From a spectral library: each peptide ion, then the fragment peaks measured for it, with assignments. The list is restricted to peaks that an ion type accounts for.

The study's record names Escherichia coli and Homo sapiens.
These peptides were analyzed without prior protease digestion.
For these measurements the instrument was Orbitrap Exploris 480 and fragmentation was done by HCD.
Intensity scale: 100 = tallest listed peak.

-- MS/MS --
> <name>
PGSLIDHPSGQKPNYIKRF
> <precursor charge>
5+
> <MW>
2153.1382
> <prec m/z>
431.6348
mass: 110.0713, intensity: 100, label: Imm-H
mass: 120.0808, intensity: 57, label: Imm-F
mass: 136.0757, intensity: 61, label: Imm-Y
mass: 155.0815, intensity: 21, label: b2
mass: 173.1286, intensity: 40, label: internal SL-CO
mass: 201.1230, intensity: 27, label: internal SL
mass: 212.1028, intensity: 19, label: internal PN
mass: 242.1134, intensity: 23, label: b3
mass: 253.0927, intensity: 31, label: internal DH
mass: 355.1988, intensity: 20, label: b4
mass: 428.2339, intensity: 21, label: precursor-NH3 5+
mass: 450.2829, intensity: 35, label: y3
mass: 469.2666, intensity: 80, label: y7 2+
mass: 478.9366, intensity: 73, label: y12 3+
mass: 600.6577, intensity: 38, label: y15 3+
mass: 625.8548, intensity: 25, label: y10 2+
mass: 638.3520, intensity: 26, label: y16 3+
mass: 669.3719, intensity: 36, label: y11 2+
mass: 717.8967, intensity: 77, label: y12 2+
mass: 726.4306, intensity: 25, label: y5
mass: 937.5239, intensity: 43, label: y7
Estimated confidence: confident, 99%